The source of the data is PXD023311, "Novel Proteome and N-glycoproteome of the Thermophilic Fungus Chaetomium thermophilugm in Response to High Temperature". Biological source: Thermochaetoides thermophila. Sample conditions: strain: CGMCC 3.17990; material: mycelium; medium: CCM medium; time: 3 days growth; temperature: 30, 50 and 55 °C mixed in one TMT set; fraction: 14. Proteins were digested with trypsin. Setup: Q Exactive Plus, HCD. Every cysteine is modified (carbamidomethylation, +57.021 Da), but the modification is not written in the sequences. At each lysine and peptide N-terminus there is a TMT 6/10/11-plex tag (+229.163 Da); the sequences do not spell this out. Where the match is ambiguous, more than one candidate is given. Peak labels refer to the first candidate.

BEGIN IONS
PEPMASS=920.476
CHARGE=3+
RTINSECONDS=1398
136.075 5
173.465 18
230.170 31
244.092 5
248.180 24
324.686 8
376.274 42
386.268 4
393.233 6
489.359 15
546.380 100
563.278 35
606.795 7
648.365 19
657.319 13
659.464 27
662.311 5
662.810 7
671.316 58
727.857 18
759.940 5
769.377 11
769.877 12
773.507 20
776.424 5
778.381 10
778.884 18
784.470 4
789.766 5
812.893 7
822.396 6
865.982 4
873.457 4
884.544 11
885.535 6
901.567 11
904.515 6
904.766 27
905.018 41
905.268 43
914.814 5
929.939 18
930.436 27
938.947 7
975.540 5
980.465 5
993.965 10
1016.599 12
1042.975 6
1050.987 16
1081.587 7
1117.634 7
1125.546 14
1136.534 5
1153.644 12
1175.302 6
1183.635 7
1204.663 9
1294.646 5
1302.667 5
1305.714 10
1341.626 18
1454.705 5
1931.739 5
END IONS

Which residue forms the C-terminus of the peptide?
K = lysine.

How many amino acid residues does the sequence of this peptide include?
Residues: 20.

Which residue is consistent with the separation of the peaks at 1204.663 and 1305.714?
A residue mass of 101.048, that of threonine (T), matches the observed gap of 101.051.

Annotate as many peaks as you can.
376.274 [y1], 489.359 [y2], 546.380 [y3], 659.464 [y4], 773.507 [y5], 901.567 [y6], 1016.599 [y7], 1117.634 [y8], 1204.663 [y9], 1305.714 [y10], 386.268 [b1], 648.365 [b3], 324.686 [b3++], 776.424 [b4], 1125.546 [b7], 563.278 [b7++], 606.795 [b8++], 1341.626 [b9], 671.316 [b9++], 1454.705 [b10], 727.857 [b10++], 778.381 [b11++], 929.939 [b14++], 993.965 [b15++], 1050.987 [b16++], 884.544 [y6-NH3], 662.311 [b9-H2O++], 769.377 [b11-H2O++], 812.893 [b12-H2O++], 244.092 [internal DQ], 136.075 [Y immonium], 230.170 [tag ion], 662.810 [b9-H2O++ iso1], 769.877 [b11-H2O++ iso1], 778.884 [b11++ iso1], 930.436 [b14++ iso1]

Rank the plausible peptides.
RFDQYADSEITSTDQNIGIK, 0.99

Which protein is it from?
RING-type E3 ubiquitin transferase (CTHT_0000320, G0RXT5, Chaetomium thermophilum), residues 148 to 167.

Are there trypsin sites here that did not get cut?
The peptide has 1, after R1.